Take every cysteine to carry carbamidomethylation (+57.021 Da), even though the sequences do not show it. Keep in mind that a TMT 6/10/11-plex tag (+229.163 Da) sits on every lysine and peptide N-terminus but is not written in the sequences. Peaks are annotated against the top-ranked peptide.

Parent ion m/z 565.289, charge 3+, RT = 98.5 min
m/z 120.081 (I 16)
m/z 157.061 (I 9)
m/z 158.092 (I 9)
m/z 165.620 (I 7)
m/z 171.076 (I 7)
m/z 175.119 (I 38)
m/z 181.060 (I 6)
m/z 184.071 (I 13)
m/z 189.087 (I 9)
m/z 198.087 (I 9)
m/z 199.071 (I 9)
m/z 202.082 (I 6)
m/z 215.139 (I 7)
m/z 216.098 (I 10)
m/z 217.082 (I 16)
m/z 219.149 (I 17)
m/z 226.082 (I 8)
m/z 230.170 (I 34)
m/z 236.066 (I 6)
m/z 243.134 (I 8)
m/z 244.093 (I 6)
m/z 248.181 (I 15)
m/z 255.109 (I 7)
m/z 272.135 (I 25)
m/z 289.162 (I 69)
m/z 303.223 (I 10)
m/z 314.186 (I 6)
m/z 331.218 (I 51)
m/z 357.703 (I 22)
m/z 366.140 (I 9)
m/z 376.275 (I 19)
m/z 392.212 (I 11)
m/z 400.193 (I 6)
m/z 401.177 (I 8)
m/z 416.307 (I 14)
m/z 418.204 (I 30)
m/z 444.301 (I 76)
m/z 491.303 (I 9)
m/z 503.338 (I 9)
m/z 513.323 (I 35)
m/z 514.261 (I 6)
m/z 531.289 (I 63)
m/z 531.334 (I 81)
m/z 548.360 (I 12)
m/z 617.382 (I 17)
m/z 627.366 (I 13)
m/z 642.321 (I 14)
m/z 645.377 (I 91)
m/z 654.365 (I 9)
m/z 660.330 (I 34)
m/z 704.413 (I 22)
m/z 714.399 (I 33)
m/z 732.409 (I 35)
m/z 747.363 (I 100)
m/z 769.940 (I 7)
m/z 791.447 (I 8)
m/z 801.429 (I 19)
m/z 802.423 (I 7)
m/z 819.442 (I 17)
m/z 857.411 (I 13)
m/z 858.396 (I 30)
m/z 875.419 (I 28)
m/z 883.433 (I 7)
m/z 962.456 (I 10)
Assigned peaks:
ion	m/z
y1	175.12
y2	289.16
y3	418.20
y4	531.29
y5	660.33
y6	747.36
y7	875.42
y8	962.46
b1	331.22
b2	444.30
b3	531.33
b4	645.38
b5	732.41
b6	819.44
y1-NH3	158.09
y2-NH3	272.14
y3-H2O	400.19
y3-NH3	401.18
y4-NH3	514.26
y5-H2O	642.32
y7-H2O	857.41
y7-NH3	858.40
b3-H2O	513.32
b4-H2O	627.37
b5-H2O	714.40
b6-H2O	801.43
a1	303.22
a2	416.31
a3	503.34
a4	617.38
a5	704.41
a6	791.45
int. SN-H2O	184.07
int. SE-CO	189.09
int. SQ-H2O	198.09
int. SE-H2O	199.07
int. SN	202.08
int. EL-CO	215.14
int. SQ	216.10
int. SE	217.08
int. EN-H2O	226.08
int. EL	243.13
int. EN	244.09
intact tag	230.17
ID: TLSNSSQSELENR
P(correct): 0.99
PTMs: only the fixed ones
Calculated monoisotopic mass: 1692.8481 Da
Bonds covered: 12 of 12
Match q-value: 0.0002
Protein's organism: Homo sapiens
Measured neutral mass: 1692.845 Da
Residues the ladder does not order: none

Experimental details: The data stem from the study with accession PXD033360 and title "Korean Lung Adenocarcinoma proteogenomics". The sample was sourced from Homo sapiens. Sample conditions: material: lung tissue; clinical group: never-smoker lung adenocarcinoma without EGFR or ALK alteration; extract: tryptic peptides, high-pH reversed-phase fraction, global proteome; fraction: 24. Protease for the digest: trypsin. The instrument was Q Exactive, and the fragmentation method was HCD.